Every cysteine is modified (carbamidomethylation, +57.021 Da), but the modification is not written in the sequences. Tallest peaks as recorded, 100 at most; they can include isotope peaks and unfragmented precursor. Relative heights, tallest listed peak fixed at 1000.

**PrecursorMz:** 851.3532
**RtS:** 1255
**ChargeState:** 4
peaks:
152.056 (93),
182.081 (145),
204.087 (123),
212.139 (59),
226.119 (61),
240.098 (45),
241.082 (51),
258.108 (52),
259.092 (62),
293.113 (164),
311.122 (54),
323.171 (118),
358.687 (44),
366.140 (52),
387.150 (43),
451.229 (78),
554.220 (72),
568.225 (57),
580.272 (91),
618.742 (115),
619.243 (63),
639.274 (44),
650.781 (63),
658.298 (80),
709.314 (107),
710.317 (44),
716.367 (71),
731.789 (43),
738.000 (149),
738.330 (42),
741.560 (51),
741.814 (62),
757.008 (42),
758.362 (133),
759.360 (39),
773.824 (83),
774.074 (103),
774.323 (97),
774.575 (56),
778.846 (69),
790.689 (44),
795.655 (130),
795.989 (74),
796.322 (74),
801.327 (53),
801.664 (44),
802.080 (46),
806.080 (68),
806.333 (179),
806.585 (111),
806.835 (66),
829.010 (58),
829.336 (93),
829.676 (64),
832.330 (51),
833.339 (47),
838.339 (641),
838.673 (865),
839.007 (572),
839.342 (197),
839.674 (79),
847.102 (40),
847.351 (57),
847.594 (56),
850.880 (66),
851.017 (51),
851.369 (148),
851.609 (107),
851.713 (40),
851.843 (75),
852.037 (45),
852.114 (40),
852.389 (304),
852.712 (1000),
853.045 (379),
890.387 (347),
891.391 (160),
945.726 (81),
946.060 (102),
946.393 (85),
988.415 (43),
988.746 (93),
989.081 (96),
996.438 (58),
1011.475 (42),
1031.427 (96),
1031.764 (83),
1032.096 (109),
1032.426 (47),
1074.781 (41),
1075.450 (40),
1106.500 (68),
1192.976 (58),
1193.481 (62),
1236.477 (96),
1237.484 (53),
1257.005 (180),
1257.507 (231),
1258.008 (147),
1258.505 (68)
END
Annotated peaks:
- 182.081: y1
- 311.122: y2
- 568.225: y4
- 890.387: y7
- 554.220: b5
- 1236.477: b11
- 618.742: b11^2
- 731.789: b13^2
- 1192.976: b21^2
- 795.655: b21^3
- 1257.005: b22^2
- 838.339: b22^3
- 945.726: b25^3
- 988.415: b26^3
- 1031.427: b27^3
- 293.113: y2-H2O
- 847.102: parent-NH3^4
- 226.119: internal QP
- 240.098: internal EQ-H2O
- 241.082: internal EE-H2O
- 258.108: internal EQ
- 259.092: internal EE
- 323.171: internal QPP
- 387.150: internal EEQ
- 451.229: internal QQPP
- 580.272: internal PPQQE
- 709.314: internal PPQQEE
- 619.243: b11^2 M+1
- 710.317: internal PPQQEE M+1
- 795.989: b21^3 M+1
- 796.322: b21^3 M+2
- 838.673: b22^3 M+1
- 839.007: b22^3 M+2
- 839.342: b22^3 M+3
- 847.351: parent-NH3^4 M+1
- 891.391: y7 M+1
- 946.060: b25^3 M+1
- 946.393: b25^3 M+2
- 988.746: b26^3 M+1
- 989.081: b26^3 M+2
- 1031.764: b27^3 M+1
- 1032.096: b27^3 M+2
- 1032.426: b27^3 M+3
- 1193.481: b21^2 M+1
- 1237.484: b11 M+1
- 1257.507: b22^2 M+1
- 1258.008: b22^2 M+2
- 1258.505: b22^2 M+3
Peptide: ASEEHEGHTEEPEAEEQAHEQQPPQQEEY
Probability: 99%
Other possibilities: n/a
Theoretical neutral mass: 3401.3828 Da | Precursor mass error: +0.2 ppm | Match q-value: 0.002 | Measured neutral mass: 3401.384 Da | Specificity: one end was not made by the enzyme

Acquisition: The digestion used trypsin. Fragmentation by HCD.